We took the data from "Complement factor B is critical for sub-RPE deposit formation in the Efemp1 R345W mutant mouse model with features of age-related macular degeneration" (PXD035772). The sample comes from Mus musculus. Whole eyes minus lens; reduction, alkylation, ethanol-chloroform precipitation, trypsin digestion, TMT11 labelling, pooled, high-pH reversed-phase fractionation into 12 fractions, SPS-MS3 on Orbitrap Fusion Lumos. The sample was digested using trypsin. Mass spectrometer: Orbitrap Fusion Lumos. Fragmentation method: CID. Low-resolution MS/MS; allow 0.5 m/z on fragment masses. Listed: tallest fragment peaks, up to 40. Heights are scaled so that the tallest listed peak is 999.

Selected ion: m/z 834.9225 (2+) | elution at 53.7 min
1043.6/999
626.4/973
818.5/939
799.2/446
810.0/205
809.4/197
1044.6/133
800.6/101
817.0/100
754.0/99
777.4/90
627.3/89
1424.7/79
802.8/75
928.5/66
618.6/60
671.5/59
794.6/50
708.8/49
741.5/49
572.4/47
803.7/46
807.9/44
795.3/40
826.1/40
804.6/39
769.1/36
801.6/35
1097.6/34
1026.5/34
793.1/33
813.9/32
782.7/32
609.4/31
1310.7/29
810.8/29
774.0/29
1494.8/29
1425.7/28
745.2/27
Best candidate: (+229.16)-ENVVQEDPAGPER
Posterior probability: 99%
Runners-up: n/a
Mass error: -0.8 ppm
Protein: G-protein coupled receptor 179 (Gpr179, E9PY61)
Protein positions: 1010-1022
Measured neutral mass: 1667.830 Da
Order not shown by the fragments: N2-V3, Q5-E6, P8-E12
Fragment assignments: y6 = 626.4 | y7 = 741.5 | y10 = 1097.6 | y12 = 1310.7 | b3 = 572.4 | b4 = 671.5 | b6 = 928.5 | b7 = 1043.6 | b12 = 1494.8 | y6-NH3 = 609.4 | b7-NH3 = 1026.5 | prec-H2O++ = 826.1 | y6 iso1 = 627.3 | b7 iso1 = 1044.6